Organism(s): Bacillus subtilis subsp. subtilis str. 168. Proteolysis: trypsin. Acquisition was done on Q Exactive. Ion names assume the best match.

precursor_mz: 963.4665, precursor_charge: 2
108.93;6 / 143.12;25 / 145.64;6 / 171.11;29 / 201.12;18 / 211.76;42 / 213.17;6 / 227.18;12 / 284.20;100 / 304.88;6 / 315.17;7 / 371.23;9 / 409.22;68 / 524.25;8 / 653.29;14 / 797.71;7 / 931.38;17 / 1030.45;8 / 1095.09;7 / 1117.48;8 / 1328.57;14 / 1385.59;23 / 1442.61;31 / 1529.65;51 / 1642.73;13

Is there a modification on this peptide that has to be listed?
Yes. Present: deamidation on N15.

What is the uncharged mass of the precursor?
Using (m/z − 1.00728) × 2, the mass is 1924.918 Da.

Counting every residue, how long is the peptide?
18 amino acid residues.

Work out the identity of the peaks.
y(3)	409.22
y(4)	524.25
y(5)	653.29
y(7)	931.38
y(8)	1030.45
y(9)	1117.48
y(11)	1328.57
y(12)	1385.59
y(13)	1442.61
y(14)	1529.65
y(15)	1642.73
b(2)	171.11
b(3)	284.20
a(2)	143.12
int LS	201.12
int II	227.18
int LSGG	315.17
int ILSG	371.23

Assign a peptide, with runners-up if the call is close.
GIILSGGPNSVYDEN[Deamidated]SFR (almost certain, 99%)

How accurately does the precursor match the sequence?
Expected m/z 963.4656; deviation +0.9 ppm.

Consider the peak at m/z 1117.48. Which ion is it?
mz=1117.48; ion=y(9); description=the last 9 residues (SVYDENSFR), charge 1+

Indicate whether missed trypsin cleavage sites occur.
No, none.

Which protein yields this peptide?
GMP synthase [glutamine-hydrolyzing] (guaA, P29727), residues 52 to 69.